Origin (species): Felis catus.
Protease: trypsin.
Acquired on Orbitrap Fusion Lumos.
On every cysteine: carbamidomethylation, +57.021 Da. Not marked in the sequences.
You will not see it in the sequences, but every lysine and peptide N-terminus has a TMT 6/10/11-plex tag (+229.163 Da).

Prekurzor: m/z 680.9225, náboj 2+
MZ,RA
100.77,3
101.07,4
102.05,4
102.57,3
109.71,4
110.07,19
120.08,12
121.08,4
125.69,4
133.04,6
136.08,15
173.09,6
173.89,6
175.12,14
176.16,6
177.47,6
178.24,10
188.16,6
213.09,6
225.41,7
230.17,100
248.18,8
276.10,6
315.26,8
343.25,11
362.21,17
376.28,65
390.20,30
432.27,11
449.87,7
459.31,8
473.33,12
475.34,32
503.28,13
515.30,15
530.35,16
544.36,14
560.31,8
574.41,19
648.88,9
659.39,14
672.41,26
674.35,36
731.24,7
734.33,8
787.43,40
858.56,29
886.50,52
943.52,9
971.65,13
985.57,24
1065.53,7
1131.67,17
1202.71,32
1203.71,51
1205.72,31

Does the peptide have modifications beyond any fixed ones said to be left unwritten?
No, there is none to report.

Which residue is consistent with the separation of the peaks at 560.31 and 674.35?
Difference 114.04, in line with asparagine (N) (residue mass 114.04).

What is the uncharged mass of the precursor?
The calculation (m/z − 1.00728) × 2 returns 1359.830 Da.

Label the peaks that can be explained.
cleaved tag = 230.17 | y1 = 376.28 | b6 = 886.50 | b5 = 787.43 | b4 = 674.35 | y2 = 475.34 | b1 = 390.20 | y6 = 858.56 | parent-NH3 2+ = 672.41 | b7 = 985.57 | y3 = 574.41 | a1 = 362.21 | y7 = 971.65 | b2 = 503.28 | b3 = 560.31 | imm. C(cam) = 133.04

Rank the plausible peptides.
CLGNIVVK
Probability correct: 99%